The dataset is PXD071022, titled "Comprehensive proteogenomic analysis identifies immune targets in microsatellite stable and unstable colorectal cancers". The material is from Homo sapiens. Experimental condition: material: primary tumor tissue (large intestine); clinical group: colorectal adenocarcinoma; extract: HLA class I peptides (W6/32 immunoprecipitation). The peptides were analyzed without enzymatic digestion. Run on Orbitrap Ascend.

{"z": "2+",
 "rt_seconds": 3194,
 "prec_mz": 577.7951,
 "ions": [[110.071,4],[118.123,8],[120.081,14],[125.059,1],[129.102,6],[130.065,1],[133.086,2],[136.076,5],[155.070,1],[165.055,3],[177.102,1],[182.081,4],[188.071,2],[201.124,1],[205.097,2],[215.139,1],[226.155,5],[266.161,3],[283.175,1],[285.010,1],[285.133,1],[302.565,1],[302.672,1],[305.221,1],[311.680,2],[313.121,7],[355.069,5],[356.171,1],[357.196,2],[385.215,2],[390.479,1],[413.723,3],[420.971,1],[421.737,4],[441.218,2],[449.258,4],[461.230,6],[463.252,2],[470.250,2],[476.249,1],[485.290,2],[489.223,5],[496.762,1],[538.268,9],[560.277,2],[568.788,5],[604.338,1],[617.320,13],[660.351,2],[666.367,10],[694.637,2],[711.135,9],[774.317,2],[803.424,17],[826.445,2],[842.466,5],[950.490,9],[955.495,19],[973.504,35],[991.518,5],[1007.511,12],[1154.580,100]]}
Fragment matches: 182.081 -> y1; 313.121 -> y2; 441.218 -> y3; 538.268 -> y4; 666.367 -> y5; 803.424 -> y6; 950.490 -> y7; 1007.511 -> y8; 205.097 -> b2; 489.223 -> b4; 617.320 -> b5; 842.466 -> b7; 421.737 -> b7++; 973.504 -> b8; 955.495 -> b8-H2O; 177.102 -> a2; 461.230 -> a4; 568.788 -> prec-H2O++; 1154.580 -> prec; 226.155 -> internal-KP; 266.161 -> internal-HK; 285.133 -> internal-FH; 357.196 -> internal-PKM; 470.250 -> internal-GFHK; 485.290 -> internal-KPKM; 110.071 -> Imm-H; 120.081 -> Imm-F; 136.076 -> Imm-Y
Peptide matches:
- FGFHKPKMY (0.99)
Modified residues: none | Elemental formula: C57H79N13O11S | Calculated monoisotopic mass: 1153.5743 Da | Intensity explained: 79% | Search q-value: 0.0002 | Precursor neutral mass: 1153.576 Da